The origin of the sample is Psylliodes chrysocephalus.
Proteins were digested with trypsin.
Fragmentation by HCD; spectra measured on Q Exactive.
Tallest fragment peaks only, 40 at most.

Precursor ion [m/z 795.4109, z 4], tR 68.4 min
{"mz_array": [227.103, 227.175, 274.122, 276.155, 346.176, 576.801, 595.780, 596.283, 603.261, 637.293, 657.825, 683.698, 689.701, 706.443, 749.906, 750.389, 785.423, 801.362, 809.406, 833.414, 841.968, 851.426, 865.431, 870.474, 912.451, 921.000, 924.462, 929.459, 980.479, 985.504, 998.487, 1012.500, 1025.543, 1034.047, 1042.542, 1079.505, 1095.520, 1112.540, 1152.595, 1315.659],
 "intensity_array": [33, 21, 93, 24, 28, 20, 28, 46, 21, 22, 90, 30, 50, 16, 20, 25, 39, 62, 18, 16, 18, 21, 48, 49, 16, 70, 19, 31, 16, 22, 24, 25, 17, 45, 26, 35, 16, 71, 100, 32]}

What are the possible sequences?
STPDHVLTFNPETGLATLEIIKPTPDDEK
Estimated probability: 0.99

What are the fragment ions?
{"1112.540": "b(10)", "921.000": "y(17)²⁺", "801.362": "y(7)", "689.701": "y(19)³⁺", "870.474": "y(16)²⁺", "1034.047": "y(19)²⁺", "785.423": "y(14)²⁺", "227.103": "internal-PE", "929.459": "y(8)", "1042.542": "y(9)", "1012.500": "b(19)²⁺", "276.155": "y(2)", "998.487": "b(9)", "637.293": "b(6)", "851.426": "b(8)", "603.261": "y(5)", "227.175": "internal-II", "749.906": "y(13)²⁺", "841.968": "y(15)²⁺", "1025.543": "y(19)-NH3²⁺", "980.479": "b(9)-H2O", "833.414": "b(8)-H2O", "1095.520": "b(10)-NH3"}

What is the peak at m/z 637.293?
That's b(6) at m/z 637.293, in other words the first 6 residues (STPDHV), charge 1+.

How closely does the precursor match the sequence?
Compared with the calculated m/z (795.4093), the error amounts to +2.0 ppm.